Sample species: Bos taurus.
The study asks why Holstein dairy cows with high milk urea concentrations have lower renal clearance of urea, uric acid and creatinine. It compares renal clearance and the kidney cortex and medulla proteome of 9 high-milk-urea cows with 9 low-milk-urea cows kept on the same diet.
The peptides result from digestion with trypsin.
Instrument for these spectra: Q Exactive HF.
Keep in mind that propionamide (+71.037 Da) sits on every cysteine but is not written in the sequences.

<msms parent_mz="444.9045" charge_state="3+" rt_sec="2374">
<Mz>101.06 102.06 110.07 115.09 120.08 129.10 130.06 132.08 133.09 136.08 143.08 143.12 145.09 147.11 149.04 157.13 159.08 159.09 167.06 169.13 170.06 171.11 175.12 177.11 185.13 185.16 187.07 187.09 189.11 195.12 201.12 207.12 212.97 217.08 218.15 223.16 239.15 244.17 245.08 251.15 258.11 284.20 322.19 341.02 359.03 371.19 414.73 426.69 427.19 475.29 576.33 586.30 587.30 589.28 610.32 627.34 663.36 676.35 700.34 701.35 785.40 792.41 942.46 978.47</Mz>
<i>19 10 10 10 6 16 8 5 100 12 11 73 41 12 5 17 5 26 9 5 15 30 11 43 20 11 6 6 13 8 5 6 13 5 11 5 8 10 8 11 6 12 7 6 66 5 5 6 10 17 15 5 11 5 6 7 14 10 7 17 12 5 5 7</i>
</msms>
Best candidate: GILAADESTGSIAK [firm]
PTMs: none
Calculated monoisotopic mass: 1331.6933 Da
Explained intensity: 26%
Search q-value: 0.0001
Protein's organism: Bos taurus
Stretches of unproven order: G1-I2, A5-D6, G10-I12
Matched peaks: 102.06 [immonium E]; 129.10 [y1-H2O+]; 143.12 [a2+]; 147.11 [y1+]; 171.11 [b2+]; 201.12 [y2-NH3+]; 218.15 [y2+]; 258.11 [internal AAD]; 284.20 [b3+]; 371.19 [internal LAAD]; 475.29 [y5+]; 576.33 [y6+]; 663.36 [y7+]; 792.41 [y8+]; 978.47 [y10+]